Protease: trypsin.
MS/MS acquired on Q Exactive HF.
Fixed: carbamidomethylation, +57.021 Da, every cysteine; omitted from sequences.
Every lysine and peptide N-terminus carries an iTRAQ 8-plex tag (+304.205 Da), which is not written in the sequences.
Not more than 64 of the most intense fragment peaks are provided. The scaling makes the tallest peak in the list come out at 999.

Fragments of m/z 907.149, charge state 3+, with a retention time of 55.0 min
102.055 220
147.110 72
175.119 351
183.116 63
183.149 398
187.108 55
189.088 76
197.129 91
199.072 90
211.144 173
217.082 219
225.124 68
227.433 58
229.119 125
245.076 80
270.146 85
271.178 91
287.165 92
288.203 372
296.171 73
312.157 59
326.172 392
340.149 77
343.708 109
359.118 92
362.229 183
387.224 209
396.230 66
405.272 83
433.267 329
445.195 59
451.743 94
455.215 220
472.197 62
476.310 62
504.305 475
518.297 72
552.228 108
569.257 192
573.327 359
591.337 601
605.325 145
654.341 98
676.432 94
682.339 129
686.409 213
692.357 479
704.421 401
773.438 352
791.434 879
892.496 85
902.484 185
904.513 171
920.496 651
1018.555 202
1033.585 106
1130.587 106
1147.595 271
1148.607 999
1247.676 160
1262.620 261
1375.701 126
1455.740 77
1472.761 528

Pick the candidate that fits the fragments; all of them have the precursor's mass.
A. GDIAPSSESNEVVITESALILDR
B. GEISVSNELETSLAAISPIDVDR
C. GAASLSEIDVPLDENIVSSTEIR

C, namely GAASLSEIDVPLDENIVSSTEIR. Matched b and y ion counts: 3 for A, 2 for B and 21 for C.

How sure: 99%
Peak labels: immonium E at 102.055; y_1 at 175.119; int(PL-CO) at 183.149; int(VS) at 187.108; int(ST) at 189.088; int(VP) at 197.129; int(SE-H2O) at 199.072; int(PL) at 211.144; int(SE) at 217.082; int(ID) at 229.119; int(DE) at 245.076; y_2-NH3 at 271.178; y_2 at 288.203; int(DVP) at 312.157; int(PLD) at 326.172; int(DEN) at 359.118; b_1 at 362.229; int(IVSS) at 387.224; a_2 at 405.272; b_2 at 433.267; int(SEID) at 445.195; int(PLDE) at 455.215; a_3 at 476.310; b_3 at 504.305; y_4 at 518.297; int(PLDEN) at 569.257; b_4-H2O at 573.327; b_4 at 591.337; y_5 at 605.325; a_5 at 676.432; int(PLDENI) at 682.339; b_5-H2O at 686.409; y_6 at 692.357; b_5 at 704.421; b_6-H2O at 773.438; y_7 at 791.434; b_7-H2O at 902.484; y_8 at 904.513; b_7 at 920.496; y_9 at 1018.555; b_8 at 1033.585; b_9-H2O at 1130.587; y_10 at 1147.595; b_9 at 1148.607; b_10 at 1247.676; y_11 at 1262.620; y_12 at 1375.701; y_13-NH3 at 1455.740; y_13 at 1472.761